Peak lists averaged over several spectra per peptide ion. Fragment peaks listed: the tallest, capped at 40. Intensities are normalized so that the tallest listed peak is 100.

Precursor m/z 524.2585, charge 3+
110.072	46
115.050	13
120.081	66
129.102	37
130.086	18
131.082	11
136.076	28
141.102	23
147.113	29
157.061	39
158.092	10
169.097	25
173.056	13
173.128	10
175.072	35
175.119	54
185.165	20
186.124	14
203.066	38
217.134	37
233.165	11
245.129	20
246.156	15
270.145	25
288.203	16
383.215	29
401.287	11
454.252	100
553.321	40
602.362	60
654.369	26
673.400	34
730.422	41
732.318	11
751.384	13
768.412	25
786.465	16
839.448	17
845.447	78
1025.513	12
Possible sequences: {"FPATEN[Deamidated]AANTVAHAR": "99%"}
Modifications: deamidation on N6; Formula: C67H103N21O23; Explained intensity: 51%; Cleavages seen: 10 of 14; From protein: Phospho-2-dehydro-3-deoxyheptonate aldolase, Phe-sensitive (aroG, P0AB91); Organism: Escherichia coli; Residues the ladder does not order: F1-P2, A3-E5, N6-A7
Peak assignments:
* 110.072 = H immonium
* 120.081 = F immonium
* 141.102 = internal-PA-CO
* 158.092 = y1-NH3+
* 169.097 = internal-PA
* 175.119 = y1+
* 217.134 = a2+
* 245.129 = b2+
* 246.156 = y2+
* 270.145 = internal-PAT
* 383.215 = y3+
* 454.252 = y4+
* 553.321 = y5+
* 654.369 = y6+
* 732.318 = b7+
* 751.384 = y7-NH3+
* 768.412 = y7+
* 839.448 = y8+
* 1025.513 = y10+

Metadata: Source organism: Escherichia coli. Fragmentation type: HCD.